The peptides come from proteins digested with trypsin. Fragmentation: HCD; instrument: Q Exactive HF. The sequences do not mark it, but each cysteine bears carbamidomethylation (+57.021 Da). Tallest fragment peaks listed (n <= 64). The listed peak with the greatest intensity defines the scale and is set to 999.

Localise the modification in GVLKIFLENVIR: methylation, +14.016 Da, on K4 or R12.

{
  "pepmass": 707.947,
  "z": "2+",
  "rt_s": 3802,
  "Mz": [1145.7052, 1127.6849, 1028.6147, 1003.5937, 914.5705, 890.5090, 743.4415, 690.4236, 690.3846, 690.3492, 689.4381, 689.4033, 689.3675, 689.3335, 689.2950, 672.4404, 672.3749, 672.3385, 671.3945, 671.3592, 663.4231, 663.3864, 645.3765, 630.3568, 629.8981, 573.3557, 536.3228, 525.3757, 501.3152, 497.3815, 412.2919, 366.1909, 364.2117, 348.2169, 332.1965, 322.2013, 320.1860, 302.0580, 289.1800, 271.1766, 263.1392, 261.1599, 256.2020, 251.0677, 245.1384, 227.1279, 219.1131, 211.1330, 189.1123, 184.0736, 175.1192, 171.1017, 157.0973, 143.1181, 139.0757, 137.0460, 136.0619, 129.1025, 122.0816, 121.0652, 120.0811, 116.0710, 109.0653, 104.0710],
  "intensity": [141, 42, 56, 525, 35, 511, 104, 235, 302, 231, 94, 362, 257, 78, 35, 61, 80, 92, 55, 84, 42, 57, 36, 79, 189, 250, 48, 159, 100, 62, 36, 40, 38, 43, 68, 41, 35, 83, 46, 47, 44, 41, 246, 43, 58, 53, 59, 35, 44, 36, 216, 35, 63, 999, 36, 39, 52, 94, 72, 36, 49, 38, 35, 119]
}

What is seen for y1 at 175.1192, y7 at 890.5090 and y8 at 1003.5937 fits K4 and does not fit R12. The location is K4: GVLK(+14.02)IFLENVIR.

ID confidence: 0.90
Assignments:
120.0811	immonium F
129.1025	a2
157.0973	b2
175.1192	y1
271.1766	y2-NH3
412.2919	b4
497.3815	a5
501.3152	y4
525.3757	b5
573.3557	y9^2
629.8981	y10^2
630.3568	y5
672.4404	b6
743.4415	y6
890.5090	y7
914.5705	b8
1003.5937	y8
1028.6147	b9
1127.6849	b10
1145.7052	y9